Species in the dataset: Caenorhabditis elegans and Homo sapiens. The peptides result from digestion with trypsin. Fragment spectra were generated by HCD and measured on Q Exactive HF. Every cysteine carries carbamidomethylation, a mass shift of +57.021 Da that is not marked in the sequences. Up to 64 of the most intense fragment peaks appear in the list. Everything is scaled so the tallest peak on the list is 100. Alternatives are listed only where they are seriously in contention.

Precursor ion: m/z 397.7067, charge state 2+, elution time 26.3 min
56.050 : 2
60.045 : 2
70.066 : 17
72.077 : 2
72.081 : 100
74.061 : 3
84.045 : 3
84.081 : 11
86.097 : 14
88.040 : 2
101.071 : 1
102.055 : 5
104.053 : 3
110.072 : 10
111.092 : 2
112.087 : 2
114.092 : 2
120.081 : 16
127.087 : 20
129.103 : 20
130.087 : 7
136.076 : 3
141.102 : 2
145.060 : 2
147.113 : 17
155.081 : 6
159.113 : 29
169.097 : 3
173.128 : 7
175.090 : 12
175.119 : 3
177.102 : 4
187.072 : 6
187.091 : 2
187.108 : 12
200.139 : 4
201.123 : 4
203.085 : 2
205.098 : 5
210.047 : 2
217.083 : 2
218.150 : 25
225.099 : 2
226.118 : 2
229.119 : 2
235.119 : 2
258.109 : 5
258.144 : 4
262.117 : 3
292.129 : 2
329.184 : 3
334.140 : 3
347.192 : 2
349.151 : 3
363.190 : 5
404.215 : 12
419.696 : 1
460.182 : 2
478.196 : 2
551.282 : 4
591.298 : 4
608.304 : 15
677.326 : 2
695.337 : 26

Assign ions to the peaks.
* 147.113 = y1
* 218.150 = y2
* 347.192 = y3
* 404.215 = y4
* 551.282 = y5
* 608.304 = y6
* 695.337 = y7
* 187.108 = b2
* 129.103 = y1-H2O
* 130.087 = y1-NH3
* 200.139 = y2-H2O
* 201.123 = y2-NH3
* 329.184 = y3-H2O
* 677.326 = y7-H2O
* 169.097 = b2-H2O
* 226.118 = b3-H2O
* 159.113 = a2
* 145.060 = int. SG
* 177.102 = int. GF-CO
* 187.072 = int. GE
* 205.098 = int. GF
* 258.109 = int. GEA
* 262.117 = int. GFG
* 292.129 = int. SGF
* 334.140 = int. FGE
* 349.151 = int. SGFG
* 60.045 = imm. S
* 72.081 = imm. V
* 84.045 = imm. E-H2O
* 84.081 = imm. K-NH3
* 102.055 = imm. E
* 120.081 = imm. F

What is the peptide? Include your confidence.
1. VSGFGEAK (99%)

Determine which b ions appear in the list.
b2.

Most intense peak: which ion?
Ion imm. V is the peak at m/z 72.081: the immonium ion of valine.